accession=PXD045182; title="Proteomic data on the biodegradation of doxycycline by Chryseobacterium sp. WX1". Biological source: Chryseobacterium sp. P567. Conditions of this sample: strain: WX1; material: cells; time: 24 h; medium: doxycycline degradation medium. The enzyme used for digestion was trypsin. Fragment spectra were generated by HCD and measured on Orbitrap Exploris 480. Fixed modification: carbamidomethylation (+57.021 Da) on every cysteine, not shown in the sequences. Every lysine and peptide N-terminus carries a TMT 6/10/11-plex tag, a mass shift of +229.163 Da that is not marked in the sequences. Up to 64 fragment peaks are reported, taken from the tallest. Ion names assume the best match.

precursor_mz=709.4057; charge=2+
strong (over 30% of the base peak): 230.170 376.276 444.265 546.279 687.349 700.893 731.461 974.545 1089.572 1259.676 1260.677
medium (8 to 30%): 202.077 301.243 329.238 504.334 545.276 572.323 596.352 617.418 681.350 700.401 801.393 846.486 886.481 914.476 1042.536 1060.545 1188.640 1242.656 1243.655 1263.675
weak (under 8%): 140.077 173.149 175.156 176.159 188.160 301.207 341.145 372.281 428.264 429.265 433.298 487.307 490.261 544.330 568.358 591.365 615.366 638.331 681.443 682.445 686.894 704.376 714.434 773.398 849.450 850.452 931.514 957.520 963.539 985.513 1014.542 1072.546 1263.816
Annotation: [(376.276, "y1 +K"), (504.334, "y2 +Q"), (617.418, "y3 +L"), (731.461, "y4 +N"), (846.486, "y5 +D"), (974.545, "y6 +Q"), (1089.572, "y7 +D"), (329.238, "b1 +V"), (444.265, "b2 +D"), (572.323, "b3 +Q"), (687.349, "b4 +D"), (801.393, "b5 +N"), (914.476, "b6 +L"), (1042.536, "b7 +Q"), (487.307, "y2-NH3"), (714.434, "y4-NH3"), (957.520, "y6-NH3"), (1072.546, "y7-NH3"), (301.243, "a1"), (544.330, "a3"), (773.398, "a5"), (886.481, "a6"), (1014.542, "a7"), (700.401, "precursor-H2O++"), (700.893, "precursor-NH3++"), (230.170, "tag ion")]
Sequences that fit: {"VDQDNLQK": "very high"}
PTMs: only the fixed ones; Chemical formula: C55[13C]8H106N14[15N]2O20; Calculated mass: 1416.7978 Da; Share of listed intensity explained: 58%; Cleavages seen: 7 of 7; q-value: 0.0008; Precursor neutral mass: 1416.797 Da; Order taken from the database: none